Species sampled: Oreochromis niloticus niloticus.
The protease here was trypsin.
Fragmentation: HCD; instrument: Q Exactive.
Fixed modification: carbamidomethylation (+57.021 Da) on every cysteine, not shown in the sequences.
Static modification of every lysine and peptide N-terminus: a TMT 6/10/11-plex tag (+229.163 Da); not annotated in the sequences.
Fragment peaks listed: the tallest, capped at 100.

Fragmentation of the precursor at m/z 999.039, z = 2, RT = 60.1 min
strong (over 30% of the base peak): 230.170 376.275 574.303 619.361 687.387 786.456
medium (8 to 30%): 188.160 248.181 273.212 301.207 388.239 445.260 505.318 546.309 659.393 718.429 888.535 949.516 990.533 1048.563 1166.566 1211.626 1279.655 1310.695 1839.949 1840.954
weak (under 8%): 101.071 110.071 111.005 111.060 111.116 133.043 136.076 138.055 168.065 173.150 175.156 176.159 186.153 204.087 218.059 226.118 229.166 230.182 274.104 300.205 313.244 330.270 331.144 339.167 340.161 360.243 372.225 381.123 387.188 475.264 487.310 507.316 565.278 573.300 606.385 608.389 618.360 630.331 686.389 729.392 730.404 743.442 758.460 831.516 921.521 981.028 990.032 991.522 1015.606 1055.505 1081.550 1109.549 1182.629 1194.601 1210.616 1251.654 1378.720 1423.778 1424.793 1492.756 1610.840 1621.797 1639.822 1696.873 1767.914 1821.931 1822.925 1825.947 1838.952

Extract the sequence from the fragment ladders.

The neutral mass is 1996.063 Da for the 2+ precursor at m/z 999.039.

y fragments, read from the C-terminus, starting with one water and one proton (19.018):
y1 376.275: +357.257 = K(+229.16)
y2 505.318: +129.043 = E
y3 619.361: +114.043 = N
y4 718.429: +99.068 = V
y5 831.516: +113.087 = L/I
y6 888.535: +57.019 = G
y7 1048.563: +160.028 = C(+57.02)
y8 1211.626: +163.063 = Y
y9 1310.695: +99.069 = V
y10 1423.778: +113.083 = L/I
y(n) 1696.873: +273.095 = a gap, perhaps C(+57.02) + L/I, or S + W
Gap from the last y ion to MH+: 300.20 = A with the terminal +229.16

Beginning at a proton (1.007), read the b ions from the N-terminus:
b1 301.207: +300.200 = A with the terminal +229.16
b2 388.239: +87.032 = S
b3 445.260: +57.021 = G
b4 574.303: +129.043 = E
b5 687.387: +113.084 = L/I
b6 786.456: +99.069 = V
b7 949.516: +163.060 = Y
b8 1109.549: +160.033 = C(+57.02)
b9 1166.566: +57.017 = G
b10 1279.655: +113.089 = L/I
b11 1378.720: +99.065 = V
b12 1492.756: +114.036 = N
b13 1621.797: +129.041 = E
End of the b ladder to MH+ - H2O: 357.26 = K(+229.16)

The assignment is ASGEIVYCGLVNEK, and calculation gives its mass as 1996.071 Da. Caveat: nothing in these steps tells L from I.

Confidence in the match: confident, 99%
Fragment assignments: y1 = 376.275, y2 = 505.318, y3 = 619.361, y4 = 718.429, y5 = 831.516, y6 = 888.535, y7 = 1048.563, y8 = 1211.626, y9 = 1310.695, y10 = 1423.778, y13 = 1696.873, b1 = 301.207, b2 = 388.239, b3 = 445.260, b4 = 574.303, b5 = 687.387, b6 = 786.456, b7 = 949.516, b8 = 1109.549, b9 = 1166.566, b10 = 1279.655, b11 = 1378.720, b12 = 1492.756, b13 = 1621.797, y2-H2O = 487.310, y8-NH3 = 1194.601, a1 = 273.212, a2 = 360.243, a4 = 546.309, a5 = 659.393, a6 = 758.460, a7 = 921.521, a8 = 1081.550, a10 = 1251.654, p-H2O++ = 990.032, p-NH3++ = 990.533, CG internal = 218.059, SGE internal = 274.104, CGL internal = 331.144, YCG internal = 381.123, SGEI internal = 387.188, imm(C(cam)) = 133.043, imm(Y) = 136.076, whole tag = 230.170